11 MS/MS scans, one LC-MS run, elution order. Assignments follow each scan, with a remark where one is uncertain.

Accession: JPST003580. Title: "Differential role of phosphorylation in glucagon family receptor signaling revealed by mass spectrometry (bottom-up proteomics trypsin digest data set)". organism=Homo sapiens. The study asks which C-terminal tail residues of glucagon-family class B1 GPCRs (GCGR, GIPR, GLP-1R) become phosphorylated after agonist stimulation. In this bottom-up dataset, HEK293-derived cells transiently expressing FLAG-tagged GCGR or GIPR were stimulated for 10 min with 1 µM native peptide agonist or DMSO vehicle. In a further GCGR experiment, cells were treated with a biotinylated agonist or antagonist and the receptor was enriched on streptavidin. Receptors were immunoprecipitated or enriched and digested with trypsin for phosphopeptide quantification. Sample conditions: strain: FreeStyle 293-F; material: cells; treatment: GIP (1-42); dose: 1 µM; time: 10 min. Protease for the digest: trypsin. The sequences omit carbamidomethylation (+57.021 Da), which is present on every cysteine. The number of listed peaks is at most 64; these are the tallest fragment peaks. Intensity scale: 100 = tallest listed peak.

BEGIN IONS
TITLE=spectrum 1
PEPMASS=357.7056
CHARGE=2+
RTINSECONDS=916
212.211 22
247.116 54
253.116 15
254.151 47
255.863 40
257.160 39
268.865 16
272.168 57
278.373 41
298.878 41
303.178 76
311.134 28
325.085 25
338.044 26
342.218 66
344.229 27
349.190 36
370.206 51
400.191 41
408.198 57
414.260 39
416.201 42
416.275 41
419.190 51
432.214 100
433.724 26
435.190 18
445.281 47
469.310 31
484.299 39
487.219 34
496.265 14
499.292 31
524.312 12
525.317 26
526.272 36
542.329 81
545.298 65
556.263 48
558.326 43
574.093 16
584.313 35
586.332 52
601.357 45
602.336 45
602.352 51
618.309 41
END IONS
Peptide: no reliable match
Measured neutral mass: 713.397 Da

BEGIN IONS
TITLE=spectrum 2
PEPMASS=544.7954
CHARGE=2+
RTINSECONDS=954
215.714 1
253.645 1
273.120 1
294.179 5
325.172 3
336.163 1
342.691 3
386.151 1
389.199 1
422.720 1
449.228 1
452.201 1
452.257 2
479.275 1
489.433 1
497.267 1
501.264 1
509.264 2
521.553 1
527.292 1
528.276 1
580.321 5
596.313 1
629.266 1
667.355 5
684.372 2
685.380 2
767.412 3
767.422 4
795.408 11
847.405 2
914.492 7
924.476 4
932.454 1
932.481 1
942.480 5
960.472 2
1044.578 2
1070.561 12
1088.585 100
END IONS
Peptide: RPPTAGSQFK
Match confidence: high
Measured neutral mass: 1087.576 Da
Labelled peaks:
ion	m/z
precursor	1088.585
b8	795.408
y2	294.179
b9	942.480
b7	667.355
b6	580.321
b9-H2O	924.476
b7-H2O++	325.172
a8	767.412
y4	509.264
b4	452.257
y9	932.481
b8-H2O++	389.199
internal GSQ	273.120

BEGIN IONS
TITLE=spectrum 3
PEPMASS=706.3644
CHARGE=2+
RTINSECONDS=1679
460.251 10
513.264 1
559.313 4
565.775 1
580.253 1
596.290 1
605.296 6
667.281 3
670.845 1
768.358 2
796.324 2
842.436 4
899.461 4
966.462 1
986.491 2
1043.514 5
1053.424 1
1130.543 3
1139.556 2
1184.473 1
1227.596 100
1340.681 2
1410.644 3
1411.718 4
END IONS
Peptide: ALPSGSGPGEVPTSR
Match confidence: high
Measured neutral mass: 1410.714 Da
Labelled peaks:
ion	m/z
y13	1227.596
y4	460.251
y13-H2O++	605.296
y11	1043.514
y8	842.436
y9	899.461
precursor	1411.718
y12	1130.543
y10	986.491
y14	1340.681
b6	513.264
y14++	670.845
y12++	565.775

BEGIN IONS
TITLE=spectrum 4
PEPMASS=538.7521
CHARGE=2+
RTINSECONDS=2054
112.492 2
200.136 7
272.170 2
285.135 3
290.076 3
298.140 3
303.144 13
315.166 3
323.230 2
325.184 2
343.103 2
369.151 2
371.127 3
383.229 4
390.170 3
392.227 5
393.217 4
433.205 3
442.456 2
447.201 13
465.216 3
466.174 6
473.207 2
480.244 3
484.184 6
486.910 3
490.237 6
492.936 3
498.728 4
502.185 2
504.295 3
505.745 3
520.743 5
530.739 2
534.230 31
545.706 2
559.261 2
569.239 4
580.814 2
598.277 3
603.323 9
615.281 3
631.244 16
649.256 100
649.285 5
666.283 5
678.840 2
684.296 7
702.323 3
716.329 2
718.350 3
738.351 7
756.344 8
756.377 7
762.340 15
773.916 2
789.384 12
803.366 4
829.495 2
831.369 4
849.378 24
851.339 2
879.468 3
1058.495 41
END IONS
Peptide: no peptide assigned
Measured neutral mass: 1075.490 Da

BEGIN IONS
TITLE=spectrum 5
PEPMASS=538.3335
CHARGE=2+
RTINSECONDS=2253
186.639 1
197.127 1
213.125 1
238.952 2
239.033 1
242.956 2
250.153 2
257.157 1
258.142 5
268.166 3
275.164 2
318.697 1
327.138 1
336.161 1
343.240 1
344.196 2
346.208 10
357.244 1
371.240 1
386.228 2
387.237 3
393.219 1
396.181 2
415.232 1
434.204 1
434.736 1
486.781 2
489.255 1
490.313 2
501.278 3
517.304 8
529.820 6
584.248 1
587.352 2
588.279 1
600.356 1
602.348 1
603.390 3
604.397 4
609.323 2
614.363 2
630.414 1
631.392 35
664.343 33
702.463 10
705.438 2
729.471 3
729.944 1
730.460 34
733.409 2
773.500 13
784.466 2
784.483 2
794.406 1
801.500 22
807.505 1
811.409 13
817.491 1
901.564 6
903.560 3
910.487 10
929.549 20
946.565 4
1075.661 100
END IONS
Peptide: RLTFLVAQK
Match confidence: high
Measured neutral mass: 1074.652 Da
Labelled peaks:
ion	m/z
precursor	1075.661
b5	631.392
b6	730.460
b7	801.500
b8	929.549
a7	773.500
a6	702.463
y3	346.208
precursor-NH3++	529.820
a8	901.564
y2-NH3	258.142
b4-NH3	501.278
b7-NH3	784.466
b5-NH3	614.363
b3	371.240

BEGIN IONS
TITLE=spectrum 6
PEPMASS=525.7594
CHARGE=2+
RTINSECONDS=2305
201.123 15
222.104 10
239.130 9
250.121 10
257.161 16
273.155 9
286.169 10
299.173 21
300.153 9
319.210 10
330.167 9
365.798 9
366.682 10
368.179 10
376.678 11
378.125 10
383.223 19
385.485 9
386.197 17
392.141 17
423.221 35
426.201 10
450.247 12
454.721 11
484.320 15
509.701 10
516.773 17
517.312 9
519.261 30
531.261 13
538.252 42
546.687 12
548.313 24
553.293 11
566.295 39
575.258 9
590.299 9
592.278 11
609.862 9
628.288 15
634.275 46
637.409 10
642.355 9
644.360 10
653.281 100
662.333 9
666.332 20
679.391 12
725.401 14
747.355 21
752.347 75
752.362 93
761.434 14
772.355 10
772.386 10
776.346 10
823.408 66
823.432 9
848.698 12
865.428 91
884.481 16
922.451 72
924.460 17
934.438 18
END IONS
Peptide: unknown
Measured neutral mass: 1049.504 Da

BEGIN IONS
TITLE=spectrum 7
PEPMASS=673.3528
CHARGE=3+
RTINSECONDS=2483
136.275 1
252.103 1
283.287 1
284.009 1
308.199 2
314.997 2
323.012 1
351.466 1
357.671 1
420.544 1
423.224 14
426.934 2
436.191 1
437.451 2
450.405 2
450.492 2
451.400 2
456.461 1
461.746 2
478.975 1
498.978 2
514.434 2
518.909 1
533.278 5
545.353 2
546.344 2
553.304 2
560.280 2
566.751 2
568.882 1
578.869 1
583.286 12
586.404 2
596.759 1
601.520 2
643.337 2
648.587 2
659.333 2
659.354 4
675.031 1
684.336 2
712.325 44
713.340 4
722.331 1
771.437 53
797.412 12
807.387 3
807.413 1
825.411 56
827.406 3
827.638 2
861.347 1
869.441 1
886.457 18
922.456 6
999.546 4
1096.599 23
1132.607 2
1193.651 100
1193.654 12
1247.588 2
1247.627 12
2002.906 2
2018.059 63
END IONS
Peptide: RAPEEELPPLDPEEIRK
Match confidence: fairly high
Measured neutral mass: 2017.037 Da
Labelled peaks:
ion	m/z
y10	1193.651
precursor	2018.059
b7	825.411
y6	771.437
b6	712.325
y9	1096.599
y7	886.457
internal PPLD	423.224
a7	797.412
b5	583.286
b11	1247.627
b8	922.456
y8	999.546
b7-H2O	807.387
b10	1132.607
internal LPP	308.199
y7-NH3	869.441

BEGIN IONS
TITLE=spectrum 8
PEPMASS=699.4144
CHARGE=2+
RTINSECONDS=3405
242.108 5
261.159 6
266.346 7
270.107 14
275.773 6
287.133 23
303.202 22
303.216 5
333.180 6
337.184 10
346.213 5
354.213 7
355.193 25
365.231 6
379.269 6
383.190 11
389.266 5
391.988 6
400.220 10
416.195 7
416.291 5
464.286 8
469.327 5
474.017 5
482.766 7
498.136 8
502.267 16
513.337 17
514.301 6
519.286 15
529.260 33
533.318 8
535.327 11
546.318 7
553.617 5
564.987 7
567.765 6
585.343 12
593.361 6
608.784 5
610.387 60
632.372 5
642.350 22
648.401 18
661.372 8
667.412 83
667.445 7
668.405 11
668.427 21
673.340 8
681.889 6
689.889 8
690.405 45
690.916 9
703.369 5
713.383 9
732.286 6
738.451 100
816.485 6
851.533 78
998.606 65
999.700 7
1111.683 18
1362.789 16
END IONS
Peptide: unknown
Measured neutral mass: 1396.814 Da

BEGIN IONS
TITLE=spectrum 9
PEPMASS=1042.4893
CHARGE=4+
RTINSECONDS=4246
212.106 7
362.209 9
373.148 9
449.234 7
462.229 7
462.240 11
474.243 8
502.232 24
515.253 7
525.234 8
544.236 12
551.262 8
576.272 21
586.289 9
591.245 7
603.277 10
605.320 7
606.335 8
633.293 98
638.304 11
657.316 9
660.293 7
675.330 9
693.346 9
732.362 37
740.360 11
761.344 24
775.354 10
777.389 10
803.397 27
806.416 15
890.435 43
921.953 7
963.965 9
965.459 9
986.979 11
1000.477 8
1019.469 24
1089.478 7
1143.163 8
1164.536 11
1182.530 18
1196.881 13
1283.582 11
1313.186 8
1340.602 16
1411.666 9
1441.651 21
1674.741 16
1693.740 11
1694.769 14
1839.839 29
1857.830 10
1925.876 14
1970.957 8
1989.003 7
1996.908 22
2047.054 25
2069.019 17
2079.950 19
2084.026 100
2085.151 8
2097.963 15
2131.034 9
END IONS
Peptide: no confident match
Measured neutral mass: 4165.928 Da

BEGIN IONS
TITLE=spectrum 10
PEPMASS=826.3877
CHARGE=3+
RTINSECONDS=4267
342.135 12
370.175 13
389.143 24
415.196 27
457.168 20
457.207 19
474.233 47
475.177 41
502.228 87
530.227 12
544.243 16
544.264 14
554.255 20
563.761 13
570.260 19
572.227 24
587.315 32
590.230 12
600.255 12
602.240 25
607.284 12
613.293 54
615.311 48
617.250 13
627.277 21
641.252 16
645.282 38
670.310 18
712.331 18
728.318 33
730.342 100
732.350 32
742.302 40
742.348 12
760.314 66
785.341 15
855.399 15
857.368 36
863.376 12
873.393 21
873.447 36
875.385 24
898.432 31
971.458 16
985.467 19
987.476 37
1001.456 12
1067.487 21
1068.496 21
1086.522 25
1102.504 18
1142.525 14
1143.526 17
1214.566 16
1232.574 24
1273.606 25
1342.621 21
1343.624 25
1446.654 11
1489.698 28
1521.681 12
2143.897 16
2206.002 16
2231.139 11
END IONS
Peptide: no confident match
Measured neutral mass: 2476.141 Da

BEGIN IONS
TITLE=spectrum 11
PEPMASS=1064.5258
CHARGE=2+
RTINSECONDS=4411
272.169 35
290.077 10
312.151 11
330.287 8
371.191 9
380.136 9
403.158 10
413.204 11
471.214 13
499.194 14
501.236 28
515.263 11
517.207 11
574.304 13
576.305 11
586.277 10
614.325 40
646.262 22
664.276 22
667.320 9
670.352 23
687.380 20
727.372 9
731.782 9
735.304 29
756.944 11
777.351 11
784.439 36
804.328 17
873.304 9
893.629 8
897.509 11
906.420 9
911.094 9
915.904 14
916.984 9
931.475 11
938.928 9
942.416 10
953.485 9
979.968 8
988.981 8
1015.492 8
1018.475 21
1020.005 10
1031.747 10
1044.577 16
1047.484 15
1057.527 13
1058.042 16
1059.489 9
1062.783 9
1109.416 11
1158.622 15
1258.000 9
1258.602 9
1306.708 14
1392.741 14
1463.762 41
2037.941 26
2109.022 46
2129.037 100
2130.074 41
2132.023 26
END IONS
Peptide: none found
Measured neutral mass: 2127.037 Da